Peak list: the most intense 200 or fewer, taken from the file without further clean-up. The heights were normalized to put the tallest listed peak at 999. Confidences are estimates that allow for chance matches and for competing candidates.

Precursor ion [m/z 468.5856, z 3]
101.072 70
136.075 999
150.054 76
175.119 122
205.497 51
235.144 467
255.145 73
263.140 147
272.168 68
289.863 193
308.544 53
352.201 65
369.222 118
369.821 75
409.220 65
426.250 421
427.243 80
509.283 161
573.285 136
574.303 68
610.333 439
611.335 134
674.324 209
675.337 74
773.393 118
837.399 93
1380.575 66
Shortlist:
* LEPKVYTM[Oxidation]GPPR (near certain)
Theoretical neutral mass: 1402.7279 Da
Error: +5.0 ppm
Intensity explained: 83%
Backbone bonds with an ion: 7 of 11
Measured neutral mass: 1402.735 Da
Peptide ends: one end was not made by the enzyme
What each peak is:
136.075,immonium Y
235.144,int(VY-CO)
610.333,y6-CH4SO+
426.250,y4+
674.324,y6+
509.283,y5-CH4SO+
263.140,int(VY)
573.285,y5+
611.335,y6-CH4SO+ 13C
175.119,y1+
773.393,y7-CH4SO+
369.222,y3+
837.399,y7+
255.145,y2-NH3+
272.168,y2+
409.220,y4-NH3+
352.201,y3-NH3+

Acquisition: The sample derives from Mus musculus. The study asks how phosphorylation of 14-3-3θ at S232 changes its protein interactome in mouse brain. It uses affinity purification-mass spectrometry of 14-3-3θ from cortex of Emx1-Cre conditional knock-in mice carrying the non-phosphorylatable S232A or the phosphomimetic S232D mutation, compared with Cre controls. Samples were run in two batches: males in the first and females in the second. Peptides were generated by digestion with trypsin. Mass spectrometer LTQ Orbitrap Velos, fragmentation HCD.